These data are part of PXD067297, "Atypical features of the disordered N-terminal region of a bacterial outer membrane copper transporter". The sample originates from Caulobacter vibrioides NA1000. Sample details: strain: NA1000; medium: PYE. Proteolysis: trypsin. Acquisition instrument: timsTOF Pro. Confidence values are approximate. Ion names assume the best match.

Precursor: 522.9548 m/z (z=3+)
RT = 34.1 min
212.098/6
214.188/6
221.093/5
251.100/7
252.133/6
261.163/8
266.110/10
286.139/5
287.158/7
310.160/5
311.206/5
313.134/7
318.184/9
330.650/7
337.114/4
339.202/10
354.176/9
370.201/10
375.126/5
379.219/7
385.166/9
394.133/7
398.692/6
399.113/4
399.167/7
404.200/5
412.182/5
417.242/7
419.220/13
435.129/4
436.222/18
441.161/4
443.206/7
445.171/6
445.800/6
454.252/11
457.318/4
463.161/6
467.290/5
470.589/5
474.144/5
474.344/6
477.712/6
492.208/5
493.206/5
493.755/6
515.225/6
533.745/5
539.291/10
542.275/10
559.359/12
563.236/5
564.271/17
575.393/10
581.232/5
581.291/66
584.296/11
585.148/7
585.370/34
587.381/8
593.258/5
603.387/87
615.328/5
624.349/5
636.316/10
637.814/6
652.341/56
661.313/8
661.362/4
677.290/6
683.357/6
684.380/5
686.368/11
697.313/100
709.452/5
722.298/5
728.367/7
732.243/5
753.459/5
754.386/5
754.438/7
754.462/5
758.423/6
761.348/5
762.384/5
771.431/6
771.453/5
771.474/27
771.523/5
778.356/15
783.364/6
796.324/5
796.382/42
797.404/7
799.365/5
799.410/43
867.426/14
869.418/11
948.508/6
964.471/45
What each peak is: 214.188 a2; 286.139 internal-AVD; 398.692 y7++; 419.220 y4; 492.208 internal-VDYN; 564.271 y5-H2O; 575.393 a5; 585.370 b5-H2O; 603.387 b5; 697.313 y6; 753.459 b7-H2O; 754.438 b7-NH3; 771.474 b7; 796.382 y7; 867.426 y8; 964.471 y9
Candidates:
1. KLLFTPAVDYNTGK (90%)
Modifications: none
Calculated mass: 1565.8453 Da
Share of listed intensity explained: 37%
Source protein: TonB-dependent receptor (CCNA_03248, A0A0H3CB68)
Residues: 615-628
Protein's organism: Caulobacter vibrioides
Termini: one end was not made by the enzyme
Residues whose order the peaks leave open: K1-T5, D9-Y10, N11-K14